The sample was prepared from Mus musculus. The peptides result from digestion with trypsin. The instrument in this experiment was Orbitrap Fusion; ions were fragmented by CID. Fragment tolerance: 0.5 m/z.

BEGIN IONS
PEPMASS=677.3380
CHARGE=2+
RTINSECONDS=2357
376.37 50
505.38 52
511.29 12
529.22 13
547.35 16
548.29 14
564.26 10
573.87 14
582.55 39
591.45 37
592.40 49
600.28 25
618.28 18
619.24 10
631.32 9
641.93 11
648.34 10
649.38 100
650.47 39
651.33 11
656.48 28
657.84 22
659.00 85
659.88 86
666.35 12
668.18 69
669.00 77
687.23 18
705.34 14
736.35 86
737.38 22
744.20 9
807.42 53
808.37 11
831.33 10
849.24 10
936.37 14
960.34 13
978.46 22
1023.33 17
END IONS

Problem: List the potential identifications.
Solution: TASASEASGSEK[+229.1629] (confidence 99%)

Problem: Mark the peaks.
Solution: 376.37 [y1], 505.38 [y2], 592.40 [y3], 649.38 [y4], 736.35 [y5], 807.42 [y6], 936.37 [y7], 591.45 [y10 2+], 547.35 [b6], 618.28 [b7], 705.34 [b8], 849.24 [b10], 978.46 [b11], 529.22 [b6-H2O], 600.28 [b7-H2O], 687.23 [b8-H2O], 831.33 [b10-H2O], 960.34 [b11-H2O], 668.18 [prec-H2O 2+], 650.47 [y4 iso1], 737.38 [y5 iso1], 808.37 [y6 iso1]

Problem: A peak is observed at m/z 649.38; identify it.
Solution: Assignment for m/z 649.38: y4, i.e. the last 4 residues (GSEK), charge 1+.